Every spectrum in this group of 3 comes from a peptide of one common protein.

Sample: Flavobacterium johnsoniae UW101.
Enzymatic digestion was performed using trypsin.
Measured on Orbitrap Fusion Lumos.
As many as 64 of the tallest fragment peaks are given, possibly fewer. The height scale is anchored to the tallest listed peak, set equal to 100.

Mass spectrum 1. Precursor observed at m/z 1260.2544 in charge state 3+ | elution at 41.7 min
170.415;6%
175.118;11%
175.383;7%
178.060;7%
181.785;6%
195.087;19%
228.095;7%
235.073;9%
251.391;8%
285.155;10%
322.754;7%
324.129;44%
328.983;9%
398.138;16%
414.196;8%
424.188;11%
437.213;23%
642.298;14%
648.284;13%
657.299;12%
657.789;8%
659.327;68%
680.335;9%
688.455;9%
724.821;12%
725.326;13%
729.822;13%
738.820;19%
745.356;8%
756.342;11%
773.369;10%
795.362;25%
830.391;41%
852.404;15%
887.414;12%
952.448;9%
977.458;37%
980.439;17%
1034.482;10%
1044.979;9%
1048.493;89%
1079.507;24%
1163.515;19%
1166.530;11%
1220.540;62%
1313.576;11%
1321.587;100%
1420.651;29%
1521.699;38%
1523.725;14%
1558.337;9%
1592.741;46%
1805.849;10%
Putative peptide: GHEIKDANDVSM[Oxidation]YLLAEANVATVTGDAFGNPNC[Carbamidomethyl]IR
How sure: firm, 99%
Identified fragments:
mz,ion
175.118,y1
659.327,y5
773.369,y6
830.391,y7
977.458,y8
1048.493,y9
1163.515,y10
1220.540,y11
1321.587,y12
1420.651,y13
1521.699,y14
1592.741,y15
1805.849,y17
195.087,b2
324.129,b3
437.213,b4
680.335,b6
980.439,b9
1079.507,b10
1166.530,b11
1313.576,b12
738.820,b13++
795.362,b14++
642.298,y5-NH3
756.342,y6-NH3
648.284,b12-H2O++
729.822,b13-H2O++
952.448,a9
235.073,int SM[Oxidation]
285.155,int ANV
398.138,int SM[Oxidation]Y
414.196,int EANV
424.188,int M[Oxidation]YL

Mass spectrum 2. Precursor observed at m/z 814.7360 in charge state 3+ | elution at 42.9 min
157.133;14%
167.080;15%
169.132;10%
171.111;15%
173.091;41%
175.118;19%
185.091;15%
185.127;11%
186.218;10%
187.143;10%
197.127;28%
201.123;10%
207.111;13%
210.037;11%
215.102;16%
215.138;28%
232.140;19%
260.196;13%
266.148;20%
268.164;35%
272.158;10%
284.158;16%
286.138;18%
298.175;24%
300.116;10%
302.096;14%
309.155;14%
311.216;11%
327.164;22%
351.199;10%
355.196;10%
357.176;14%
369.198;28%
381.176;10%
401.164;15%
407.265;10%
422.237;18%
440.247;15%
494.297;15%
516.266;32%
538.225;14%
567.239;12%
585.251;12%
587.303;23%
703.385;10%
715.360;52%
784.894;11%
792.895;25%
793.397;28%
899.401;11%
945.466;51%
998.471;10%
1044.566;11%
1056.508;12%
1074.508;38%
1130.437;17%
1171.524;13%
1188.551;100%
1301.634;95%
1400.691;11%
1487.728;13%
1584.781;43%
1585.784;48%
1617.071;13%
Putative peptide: ATITAVDADPSVLNEMVQAFHGR
How sure: firm, 99%
Identified fragments:
mz,ion
175.118,y1
232.140,y2
369.198,y3
516.266,y4
587.303,y5
715.360,y6
945.466,y8
1074.508,y9
1188.551,y10
1301.634,y11
1400.691,y12
1487.728,y13
1584.781,y14
792.895,y14++
173.091,b2
1056.508,y9-H2O
1171.524,y10-NH3
268.164,b3-H2O
440.247,b5-H2O
167.080,int PS-H2O
171.111,int AV
185.091,int PS
187.143,int TI-CO
197.127,int TI-H2O
215.102,int VD
215.138,int TI
266.148,int PSV-H2O
272.158,int TAV
284.158,int PSV
286.138,int AVD
300.116,int DPS
302.096,int DAD
357.176,int LNE
401.164,int VDAD
793.397,y14++ M+1
1585.784,y14 M+1

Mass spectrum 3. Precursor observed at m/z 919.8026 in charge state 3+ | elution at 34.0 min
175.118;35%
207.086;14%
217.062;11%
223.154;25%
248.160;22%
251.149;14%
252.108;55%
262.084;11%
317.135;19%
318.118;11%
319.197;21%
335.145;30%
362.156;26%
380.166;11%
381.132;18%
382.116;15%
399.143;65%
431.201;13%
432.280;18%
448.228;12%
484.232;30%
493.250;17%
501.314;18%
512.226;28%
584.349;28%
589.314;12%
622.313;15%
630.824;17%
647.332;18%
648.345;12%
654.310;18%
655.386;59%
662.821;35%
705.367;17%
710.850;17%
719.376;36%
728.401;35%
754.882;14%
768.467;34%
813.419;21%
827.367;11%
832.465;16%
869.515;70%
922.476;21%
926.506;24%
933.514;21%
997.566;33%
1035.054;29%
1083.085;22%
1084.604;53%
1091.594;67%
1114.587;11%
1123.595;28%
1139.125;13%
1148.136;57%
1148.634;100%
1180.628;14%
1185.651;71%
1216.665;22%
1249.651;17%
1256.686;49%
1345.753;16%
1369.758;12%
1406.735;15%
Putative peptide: M[Oxidation]NHILSDRINNLATSQTLAM[Oxidation]AALAR
How sure: firm, 99%
Identified fragments:
mz,ion
175.118,y1
501.314,y5
648.345,y6
719.376,y7
832.465,y8
933.514,y9
1249.651,y12
1123.595,y21++
262.084,b2
399.143,b3
512.226,b4
827.367,b7
662.821,b11++
754.882,b13++
584.349,y6-CH4SO
655.386,y7-CH4SO
768.467,y8-CH4SO
869.515,y9-CH4SO
1084.604,y11-CH4SO
1185.651,y12-CH4SO
1256.686,y13-CH4SO
1091.594,y21-CH4SO++
1114.587,y21-H2O++
335.145,b3-CH4SO
381.132,b3-H2O
382.116,b3-NH3
448.228,b4-CH4SO
654.310,b11-NH3++
710.850,b12-NH3++
484.232,a4

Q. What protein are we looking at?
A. Aminotransferase (Fjoh_1747, A5FJ40).

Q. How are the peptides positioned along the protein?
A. MNHILSDRINNLATSQTLAMAALAR (1-25), ATITAVDADPSVLNEMVQAFHGR (278-300), GHEIKDANDVSMYLLAEANVATVTGDAFGNPNCIR (339-373).

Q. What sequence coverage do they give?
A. 21% of the sequence (83 out of 396 residues).